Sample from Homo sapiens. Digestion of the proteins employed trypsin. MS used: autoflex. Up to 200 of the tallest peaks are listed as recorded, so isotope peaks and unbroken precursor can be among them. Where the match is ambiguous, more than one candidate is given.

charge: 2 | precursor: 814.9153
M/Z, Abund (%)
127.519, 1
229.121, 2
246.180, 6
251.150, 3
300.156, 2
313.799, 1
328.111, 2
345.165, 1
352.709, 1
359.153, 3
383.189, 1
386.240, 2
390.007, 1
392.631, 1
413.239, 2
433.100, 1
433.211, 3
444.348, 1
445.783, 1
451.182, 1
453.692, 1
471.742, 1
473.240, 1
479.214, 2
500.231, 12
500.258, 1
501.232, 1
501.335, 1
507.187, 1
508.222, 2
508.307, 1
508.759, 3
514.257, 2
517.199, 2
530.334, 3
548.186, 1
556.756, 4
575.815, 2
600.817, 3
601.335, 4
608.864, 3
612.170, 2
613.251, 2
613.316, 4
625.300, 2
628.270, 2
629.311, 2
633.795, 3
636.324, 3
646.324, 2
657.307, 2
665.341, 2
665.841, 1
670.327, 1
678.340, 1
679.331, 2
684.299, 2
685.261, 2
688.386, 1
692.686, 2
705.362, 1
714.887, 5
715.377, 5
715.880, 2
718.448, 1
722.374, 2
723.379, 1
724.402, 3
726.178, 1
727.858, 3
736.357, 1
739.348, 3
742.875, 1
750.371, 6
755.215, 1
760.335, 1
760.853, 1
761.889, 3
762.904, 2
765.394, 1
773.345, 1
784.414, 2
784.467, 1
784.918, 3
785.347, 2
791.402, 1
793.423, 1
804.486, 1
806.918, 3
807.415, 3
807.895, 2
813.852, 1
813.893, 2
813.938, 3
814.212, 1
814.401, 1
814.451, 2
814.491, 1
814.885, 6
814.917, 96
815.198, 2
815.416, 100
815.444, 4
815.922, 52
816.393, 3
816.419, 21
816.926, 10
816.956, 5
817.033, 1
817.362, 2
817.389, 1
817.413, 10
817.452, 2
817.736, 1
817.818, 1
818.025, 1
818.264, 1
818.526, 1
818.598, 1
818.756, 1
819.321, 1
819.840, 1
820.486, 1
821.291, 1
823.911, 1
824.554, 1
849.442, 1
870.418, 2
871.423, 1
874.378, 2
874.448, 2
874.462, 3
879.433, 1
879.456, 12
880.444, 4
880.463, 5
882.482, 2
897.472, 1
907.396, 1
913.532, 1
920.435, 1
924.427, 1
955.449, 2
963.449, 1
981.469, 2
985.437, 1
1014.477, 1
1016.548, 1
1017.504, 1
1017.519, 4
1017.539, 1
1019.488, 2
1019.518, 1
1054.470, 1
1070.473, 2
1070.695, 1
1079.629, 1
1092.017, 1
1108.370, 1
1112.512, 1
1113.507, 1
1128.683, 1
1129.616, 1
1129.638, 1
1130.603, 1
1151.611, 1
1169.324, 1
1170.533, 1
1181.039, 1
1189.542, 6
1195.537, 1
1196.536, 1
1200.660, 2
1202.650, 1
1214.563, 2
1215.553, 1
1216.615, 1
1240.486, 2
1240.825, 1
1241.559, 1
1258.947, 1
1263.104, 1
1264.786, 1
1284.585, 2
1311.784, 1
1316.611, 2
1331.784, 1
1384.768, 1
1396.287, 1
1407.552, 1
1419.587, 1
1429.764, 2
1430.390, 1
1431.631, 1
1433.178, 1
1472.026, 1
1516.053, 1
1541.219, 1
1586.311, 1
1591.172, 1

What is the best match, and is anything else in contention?
AEVEALHSSGMTAVVK
Confidence in the match: confident
Competing matches: none in contention

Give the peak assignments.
{"246.180": "y2+", "300.156": "b3+", "413.239": "internal-VEAL", "500.231": "b5+", "501.232": "b5+ iso1", "508.759": "y10++", "556.756": "b11++", "600.817": "y12++", "613.316": "b6+", "633.795": "b13-H2O++", "665.341": "y13++", "665.841": "y13++ iso1", "714.887": "y14++", "750.371": "b7+", "814.917": "prec++", "815.416": "prec++ iso1", "815.922": "prec++ iso2", "816.419": "prec++ iso3", "879.456": "y9+", "880.463": "y9+ iso1", "924.427": "b9+", "963.449": "b10-H2O+", "981.469": "b10+", "1112.512": "b11+", "1113.507": "b11+ iso1", "1129.616": "y11+", "1195.537": "b12-H2O+", "1196.536": "b12-H2O+ iso1", "1200.660": "y12+", "1284.585": "b13+"}

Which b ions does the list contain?
b3, b5, b6, b7, b9, b10, b11 and b13.

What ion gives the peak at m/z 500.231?
The ion observed at m/z 500.231 is b5+. It represents the first 5 residues (AEVEA), charge 1+.

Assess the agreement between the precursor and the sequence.
m/z (calc) = 814.9193; error = -4.9 ppm.